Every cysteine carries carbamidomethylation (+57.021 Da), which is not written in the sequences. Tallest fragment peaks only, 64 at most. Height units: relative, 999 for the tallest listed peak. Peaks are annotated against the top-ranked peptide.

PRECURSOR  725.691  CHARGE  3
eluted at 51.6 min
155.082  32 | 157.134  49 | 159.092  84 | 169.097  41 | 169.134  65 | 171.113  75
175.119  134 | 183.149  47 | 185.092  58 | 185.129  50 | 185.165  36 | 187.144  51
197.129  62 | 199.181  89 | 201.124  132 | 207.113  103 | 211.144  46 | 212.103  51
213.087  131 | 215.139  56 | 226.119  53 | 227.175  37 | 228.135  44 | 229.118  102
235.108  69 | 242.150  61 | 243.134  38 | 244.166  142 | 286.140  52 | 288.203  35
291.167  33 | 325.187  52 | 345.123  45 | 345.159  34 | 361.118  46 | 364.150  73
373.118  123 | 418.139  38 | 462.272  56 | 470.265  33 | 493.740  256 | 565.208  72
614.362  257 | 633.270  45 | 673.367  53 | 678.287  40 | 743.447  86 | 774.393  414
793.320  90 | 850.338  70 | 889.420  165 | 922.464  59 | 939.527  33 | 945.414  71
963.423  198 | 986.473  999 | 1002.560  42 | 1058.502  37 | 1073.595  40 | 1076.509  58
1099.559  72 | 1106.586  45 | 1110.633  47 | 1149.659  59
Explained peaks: 986.47 = y8 | 774.39 = y6 | 614.36 = y5 | 493.74 = y8++ | 963.42 = b9 | 889.42 = y7 | 175.12 = y1 | 201.12 = internal-ID-CO | 213.09 = internal-PD | 373.12 = internal-PDC | 229.12 = internal-ID | 793.32 = b7 | 199.18 = internal-II-CO | 171.11 = internal-LG | 1099.56 = y9 | 565.21 = b5 | 945.41 = b9-H2O | 197.13 = internal-TL-H2O | 185.09 = internal-PD-CO | 1076.51 = b10 | 215.14 = internal-TL | 226.12 = internal-PQ | 286.14 = internal-DLG | 187.14 = internal-TL-CO | 185.13 = internal-AI | 157.13 = internal-AI-CO | 183.15 = internal-IP-CO | 211.14 = internal-IP | 361.12 = internal-CEA | 678.29 = b6 | 418.14 = internal-GCEA | 227.18 = internal-II | 1058.50 = b10-H2O | 288.20 = y2
Match: FGCEAIDLGIIPDCPQTLR - high
PTMs: only the fixed ones; Matched intensity: 72%; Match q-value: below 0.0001; From protein: Molybdopterin molybdenumtransferase (moeA, B6EGN7); Residues: 221-239; Taxon: Aliivibrio salmonicida; Measured neutral mass: 2174.051 Da

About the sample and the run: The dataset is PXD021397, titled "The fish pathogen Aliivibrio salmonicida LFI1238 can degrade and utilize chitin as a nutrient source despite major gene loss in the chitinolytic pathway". The sample was obtained from Aliivibrio salmonicida LFI1238. Experimental condition: strain: LFI1238; medium: minimal medium with 1% beta-chitin as sole carbon source; time: mid-exponential phase. Proteolytic enzyme: trypsin. The fragmentation method was HCD, and the measurements were made on Q Exactive.